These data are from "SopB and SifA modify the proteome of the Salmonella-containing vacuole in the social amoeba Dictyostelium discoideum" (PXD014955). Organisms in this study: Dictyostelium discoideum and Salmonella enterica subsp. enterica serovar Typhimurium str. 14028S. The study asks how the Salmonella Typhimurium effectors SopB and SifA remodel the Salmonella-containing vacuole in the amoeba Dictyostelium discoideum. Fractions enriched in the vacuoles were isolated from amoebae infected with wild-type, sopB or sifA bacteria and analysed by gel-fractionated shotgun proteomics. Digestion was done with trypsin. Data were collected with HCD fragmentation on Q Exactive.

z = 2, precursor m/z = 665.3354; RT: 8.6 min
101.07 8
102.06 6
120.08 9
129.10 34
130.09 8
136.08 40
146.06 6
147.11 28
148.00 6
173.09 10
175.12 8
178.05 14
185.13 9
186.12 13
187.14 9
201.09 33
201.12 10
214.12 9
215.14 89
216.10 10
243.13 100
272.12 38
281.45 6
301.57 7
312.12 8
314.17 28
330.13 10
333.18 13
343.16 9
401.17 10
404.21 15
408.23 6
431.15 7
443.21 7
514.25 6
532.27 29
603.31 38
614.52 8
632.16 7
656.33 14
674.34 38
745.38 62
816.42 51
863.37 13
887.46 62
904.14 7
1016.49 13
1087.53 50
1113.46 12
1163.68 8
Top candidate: LEAEAAAAAQAE[+57.0215]K [0.90]
Modifications: carbamidomethylation on E12; Chemical formula: C55H92N16O22; Calculated mass: 1328.6572 Da; Precursor mass error: -0.7 ppm; Share of listed intensity explained: 77%; Backbone bonds with an ion: 11 of 12; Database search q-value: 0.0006; Taxon: Dictyostelium discoideum; Precursor neutral mass: 1328.656 Da; Residues the ladder does not order: L1-E2
Marked peaks:
- 101.07: immonium Q
- 102.06: immonium E
- 129.10: y1-H2O
- 130.09: y1-NH3
- 147.11: y1
- 173.09: internal EA-CO
- 201.09: internal EA
- 214.12: internal AAA
- 215.14: a2
- 243.13: b2
- 272.12: internal AEA
- 312.12: internal EAE-H2O
- 314.17: b3
- 330.13: internal EAE
- 333.18: y2
- 404.21: y3
- 443.21: b4
- 514.25: b5
- 532.27: y4
- 603.31: y5
- 656.33: b7
- 674.34: y6
- 745.38: y7
- 816.42: y8
- 887.46: y9
- 1016.49: y10
- 1087.53: y11